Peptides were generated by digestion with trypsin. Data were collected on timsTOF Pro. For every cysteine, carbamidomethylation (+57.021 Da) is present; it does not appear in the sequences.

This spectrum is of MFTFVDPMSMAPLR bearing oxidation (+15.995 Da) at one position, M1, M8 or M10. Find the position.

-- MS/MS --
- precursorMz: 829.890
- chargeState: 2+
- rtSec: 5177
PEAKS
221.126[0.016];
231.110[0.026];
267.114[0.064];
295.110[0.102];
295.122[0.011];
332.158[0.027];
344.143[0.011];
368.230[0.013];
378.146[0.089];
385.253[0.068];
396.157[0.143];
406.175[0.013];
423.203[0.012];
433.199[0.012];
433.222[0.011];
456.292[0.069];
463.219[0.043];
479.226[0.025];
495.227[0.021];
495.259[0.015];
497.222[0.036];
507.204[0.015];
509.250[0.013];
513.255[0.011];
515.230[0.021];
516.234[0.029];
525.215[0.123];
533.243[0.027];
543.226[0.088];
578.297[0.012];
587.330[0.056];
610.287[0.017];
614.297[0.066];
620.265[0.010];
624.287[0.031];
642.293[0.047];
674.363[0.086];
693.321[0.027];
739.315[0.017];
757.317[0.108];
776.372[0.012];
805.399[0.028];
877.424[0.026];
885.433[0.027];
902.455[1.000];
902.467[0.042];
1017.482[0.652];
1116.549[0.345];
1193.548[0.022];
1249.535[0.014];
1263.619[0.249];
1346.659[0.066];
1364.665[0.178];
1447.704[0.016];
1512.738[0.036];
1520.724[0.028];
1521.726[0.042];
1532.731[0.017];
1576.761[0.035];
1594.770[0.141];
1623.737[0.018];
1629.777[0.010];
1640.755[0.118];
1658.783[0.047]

Site assignment: M1 (M[+15.9949]FTFVDPMSMAPLR). M1 accounts for y8 at 902.455, y9 at 1017.482 and y10 at 1116.549, which M8 cannot do. For y8 at 902.455, y9 at 1017.482 and y10 at 1116.549, M1 gives a match and placement on M10 gives none.

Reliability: 0.99
Labelled peaks:
902.455 → y8
1017.482 → y9
1116.549 → y10
1263.619 → y11
1364.665 → y12
396.157 → b3
525.215 → b4-H2O
757.317 → b6
295.110 → b2
378.146 → b3-H2O
543.226 → b4
674.363 → y6
456.292 → y4
385.253 → y3
1346.659 → y12-H2O
614.297 → a5
267.114 → a2
587.330 → y5
642.293 → b5
463.219 → internal TFVD
624.287 → b5-H2O
805.399 → y7
693.321 → b6-CH4SO
332.158 → b3-CH4SO
885.433 → y8-NH3
231.110 → b2-CH4SO
479.226 → b4-CH4SO
515.230 → a4
739.315 → b6-H2O
495.259 → internal FTFV
368.230 → y3-NH3
578.297 → b5-CH4SO